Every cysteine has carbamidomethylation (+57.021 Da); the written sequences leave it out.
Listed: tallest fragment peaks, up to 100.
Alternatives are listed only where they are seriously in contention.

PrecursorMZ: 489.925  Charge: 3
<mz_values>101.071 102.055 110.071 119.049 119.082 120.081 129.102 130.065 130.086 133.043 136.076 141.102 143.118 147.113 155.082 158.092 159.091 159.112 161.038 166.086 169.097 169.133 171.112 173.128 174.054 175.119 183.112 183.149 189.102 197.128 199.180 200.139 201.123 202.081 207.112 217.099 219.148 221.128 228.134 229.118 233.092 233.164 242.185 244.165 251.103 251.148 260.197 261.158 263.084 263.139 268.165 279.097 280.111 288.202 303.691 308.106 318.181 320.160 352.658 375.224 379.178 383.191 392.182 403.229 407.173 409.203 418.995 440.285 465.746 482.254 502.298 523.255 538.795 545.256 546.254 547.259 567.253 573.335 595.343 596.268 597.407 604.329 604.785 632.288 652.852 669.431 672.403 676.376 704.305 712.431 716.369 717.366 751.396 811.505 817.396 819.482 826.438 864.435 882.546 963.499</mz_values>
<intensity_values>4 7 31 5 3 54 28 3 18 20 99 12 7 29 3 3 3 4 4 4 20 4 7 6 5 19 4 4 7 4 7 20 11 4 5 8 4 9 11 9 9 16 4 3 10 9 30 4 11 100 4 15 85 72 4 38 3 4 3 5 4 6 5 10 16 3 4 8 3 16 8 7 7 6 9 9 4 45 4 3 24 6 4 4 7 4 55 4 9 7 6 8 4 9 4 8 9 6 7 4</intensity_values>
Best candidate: YDLLHNSHLDLK (secure, 99%)
Monoisotopic mass: 1466.7518 Da
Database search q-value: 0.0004
Precursor neutral mass: 1466.753 Da
Residues the ladder does not order: N6-L9
Peak identities: 110.071 [imm H], 129.102 [y1-H2O], 130.086 [y1-NH3], 136.076 [imm Y], 147.113 [y1], 242.185 [y2-H2O], 251.103 [a2], 260.197 [y2], 279.097 [b2], 375.224 [y3], 392.182 [b3], 482.254 [y8++], 538.795 [y9++], 595.343 [y10++], 604.785 [b10++], 652.852 [y11++], 826.438 [y7], 963.499 [y8]
Further peaks fit a co-eluting peptide: CFVAVDLR (2+, m/z 490.25): 175.119 [y1], 288.202 [y2], 308.106 [b2], 403.229 [y3], 407.173 [b3], 502.298 [y4], 573.335 [y5], 672.403 [y6]

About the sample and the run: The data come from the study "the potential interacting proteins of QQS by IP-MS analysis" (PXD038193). Taxonomy: Arabidopsis thaliana. Sample conditions: material: anthers; time: flower stage 12-15; genotype: wild type; extract: anti-FLAG immunoprecipitation. enzyme=trypsin. Instrument used: LTQ. Fragmentation used: HCD.